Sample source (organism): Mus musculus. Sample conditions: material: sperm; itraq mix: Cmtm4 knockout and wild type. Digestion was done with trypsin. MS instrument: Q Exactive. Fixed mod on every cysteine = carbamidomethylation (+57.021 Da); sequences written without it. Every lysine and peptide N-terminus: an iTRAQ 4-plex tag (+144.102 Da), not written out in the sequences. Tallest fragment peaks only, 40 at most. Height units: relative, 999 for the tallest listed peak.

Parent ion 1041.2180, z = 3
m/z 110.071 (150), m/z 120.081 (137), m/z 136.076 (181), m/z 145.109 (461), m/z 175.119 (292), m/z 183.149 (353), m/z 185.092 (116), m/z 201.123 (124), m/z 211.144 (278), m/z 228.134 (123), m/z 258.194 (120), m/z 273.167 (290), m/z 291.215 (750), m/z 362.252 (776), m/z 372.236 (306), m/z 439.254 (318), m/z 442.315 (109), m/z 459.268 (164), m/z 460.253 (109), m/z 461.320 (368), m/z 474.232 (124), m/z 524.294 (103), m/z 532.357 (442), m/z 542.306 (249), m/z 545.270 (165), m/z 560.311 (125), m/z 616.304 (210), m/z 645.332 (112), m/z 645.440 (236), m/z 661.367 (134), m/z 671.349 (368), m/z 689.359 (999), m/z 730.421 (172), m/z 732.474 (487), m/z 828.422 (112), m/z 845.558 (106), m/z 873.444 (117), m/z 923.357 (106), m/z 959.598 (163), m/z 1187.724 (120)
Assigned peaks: [(291.22, "y1 +K"), (362.25, "y2 +A"), (461.32, "y3 +V"), (532.36, "y4 +A"), (645.44, "y5 +L"), (732.47, "y6 +S"), (845.56, "y7 +I"), (959.60, "y8 +N"), (273.17, "b1 +Q"), (372.24, "b2 +V"), (459.27, "b3 +S"), (560.31, "b4 +T"), (689.36, "b5 +E"), (873.44, "b7 +PS"), (542.31, "b4-H2O"), (671.35, "b5-H2O"), (661.37, "a5"), (183.15, "int. PI-CO"), (185.09, "int. PS"), (201.12, "int. IS"), (211.14, "int. PI"), (228.13, "int. LN"), (439.25, "int. DPIL"), (145.11, "intact tag")]
Putative peptide: QVSTEPSSTSSSSSDPILDLNISLAVAK (prob. 0.99)
Elemental formula: C127[13C]6H225N33[15N]2O50 | Precursor mass error: +1.3 ppm | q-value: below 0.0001 | From protein: Na(+)/H(+) exchange regulatory cofactor NHE-RF1 (Nherf1, P70441) | Residues: 301-328 | Species: Mus musculus